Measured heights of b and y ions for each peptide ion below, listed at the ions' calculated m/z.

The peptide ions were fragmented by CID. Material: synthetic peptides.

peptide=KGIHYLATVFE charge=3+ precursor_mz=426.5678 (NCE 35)
148.060/10 [y(1)],
295.129/9 [y(2)],
442.753/2 [b(8) 2+],
492.287/21 [b(9) 2+],
566.282/100 [y(5)],
983.567/2 [b(9)]

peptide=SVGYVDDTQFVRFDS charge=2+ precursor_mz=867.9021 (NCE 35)
368.145/4 [y(3)],
407.193/7 [b(4)],
506.261/14 [b(5)],
524.246/100 [y(4)],
615.275/2 [y(10) 2+],
621.288/8 [b(6)],
623.315/22 [y(5)],
664.810/10 [y(11) 2+],
684.333/25 [b(12) 2+],
736.315/12 [b(7)],
746.341/7 [y(12) 2+],
757.867/14 [b(13) 2+],
770.383/26 [y(6)],
774.852/24 [y(13) 2+],
815.381/85 [b(14) 2+],
824.386/5 [y(14) 2+],
837.362/9 [b(8)],
898.442/12 [y(7)],
965.421/9 [b(9)],
999.489/13 [y(8)],
1112.490/10 [b(10)],
1114.516/21 [y(9)],
1211.558/46 [b(11)],
1229.543/45 [y(10)],
1328.612/31 [y(11)],
1367.659/24 [b(12)],
1491.675/1 [y(12)],
1514.727/1 [b(13)],
1548.697/6 [y(13)]

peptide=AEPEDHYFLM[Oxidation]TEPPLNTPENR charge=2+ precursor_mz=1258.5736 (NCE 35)
515.257/9 [y(4)],
616.305/6 [y(5)],
679.268/5 [b(6)],
730.348/5 [y(6)],
842.332/10 [b(7)],
843.432/6 [y(7)],
940.485/6 [y(8)],
987.973/13 [y(16) 2+],
989.400/11 [b(8)],
1037.537/100 [y(9)],
1045.486/4 [y(17) 2+],
1049.975/1 [b(18) 2+],
1102.484/13 [b(9)],
1110.007/1 [y(18) 2+],
1158.534/42 [y(19) 2+],
1166.580/9 [y(10)],
1223.055/4 [y(20) 2+],
1249.519/6 [b(10)],
1267.628/5 [y(11)],
1350.567/8 [b(11)],
1414.663/8 [y(12)],
1479.610/42 [b(12)],
1527.747/8 [y(13)],
1674.816/9 [y(14)],
1786.799/1 [b(15)],
1837.879/6 [y(15)],
1900.842/2 [b(16)]

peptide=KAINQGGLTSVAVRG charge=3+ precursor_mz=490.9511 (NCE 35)
200.139/3 [b(2)],
232.140/6 [y(2)],
251.161/4 [y(5) 2+],
294.677/7 [y(6) 2+],
313.223/6 [b(3)],
331.209/33 [y(3)],
345.201/13 [y(7) 2+],
391.730/7 [b(8) 2+],
402.246/100 [y(4)],
427.266/4 [b(4)],
430.253/4 [y(9) 2+],
442.253/33 [b(9) 2+],
458.764/4 [y(10) 2+],
501.314/32 [y(5)],
535.304/48 [b(11) 2+],
555.325/4 [b(5)],
570.822/36 [b(12) 2+],
579.815/7 [y(12) 2+],
588.346/28 [y(6)],
612.346/3 [b(6)],
620.356/13 [b(13) 2+],
636.357/6 [y(13) 2+],
669.368/7 [b(7)],
671.875/4 [y(14) 2+],
689.394/10 [y(7)],
698.407/6 [b(14) 2+],
782.452/14 [b(8)],
883.500/7 [b(9)],
970.532/3 [b(10)]

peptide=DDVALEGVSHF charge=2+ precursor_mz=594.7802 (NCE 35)
231.061/3 [b(2)],
303.145/15 [y(2)],
330.130/22 [b(3)],
390.177/28 [y(3)],
401.167/23 [b(4)],
430.219/7 [y(8) 2+],
479.753/10 [y(9) 2+],
489.246/20 [y(4)],
512.241/32 [b(10) 2+],
514.251/32 [b(5)],
537.267/2 [y(10) 2+],
546.267/56 [y(5)],
643.293/34 [b(6)],
675.310/51 [y(6)],
700.315/11 [b(7)],
788.394/40 [y(7)],
799.383/30 [b(8)],
859.431/49 [y(8)],
886.415/23 [b(9)],
958.499/6 [y(9)],
1023.474/100 [b(10)]